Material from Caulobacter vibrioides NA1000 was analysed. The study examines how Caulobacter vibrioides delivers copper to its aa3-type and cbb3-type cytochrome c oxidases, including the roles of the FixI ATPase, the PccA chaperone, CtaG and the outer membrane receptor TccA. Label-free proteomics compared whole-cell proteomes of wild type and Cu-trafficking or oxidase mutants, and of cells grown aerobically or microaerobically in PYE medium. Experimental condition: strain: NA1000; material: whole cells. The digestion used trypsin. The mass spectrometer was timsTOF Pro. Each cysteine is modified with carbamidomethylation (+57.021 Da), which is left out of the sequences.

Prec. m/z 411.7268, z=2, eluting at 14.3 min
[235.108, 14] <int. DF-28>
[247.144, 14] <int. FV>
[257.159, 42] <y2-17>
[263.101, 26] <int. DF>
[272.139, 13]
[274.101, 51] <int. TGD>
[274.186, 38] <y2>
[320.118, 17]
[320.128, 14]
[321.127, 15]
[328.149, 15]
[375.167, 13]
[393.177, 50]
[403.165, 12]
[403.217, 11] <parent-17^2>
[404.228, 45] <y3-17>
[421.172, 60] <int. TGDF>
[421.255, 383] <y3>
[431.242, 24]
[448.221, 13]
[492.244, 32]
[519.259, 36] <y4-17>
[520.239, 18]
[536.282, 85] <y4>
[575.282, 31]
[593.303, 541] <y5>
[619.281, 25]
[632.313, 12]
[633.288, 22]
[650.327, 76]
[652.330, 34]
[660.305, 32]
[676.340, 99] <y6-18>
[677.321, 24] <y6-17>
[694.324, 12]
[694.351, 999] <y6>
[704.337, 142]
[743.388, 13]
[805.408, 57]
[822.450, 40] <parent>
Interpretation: KTGDFVR
Reliability: firm, 99%
Competing matches: n/a
Chemical formula: C36H59N11O11
Calculated monoisotopic mass: 821.4396 Da
Matched intensity: 78%
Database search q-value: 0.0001
Protein's organism: Caulobacter vibrioides
Precursor neutral mass: 821.439 Da
Residues the ladder does not order: V6-R7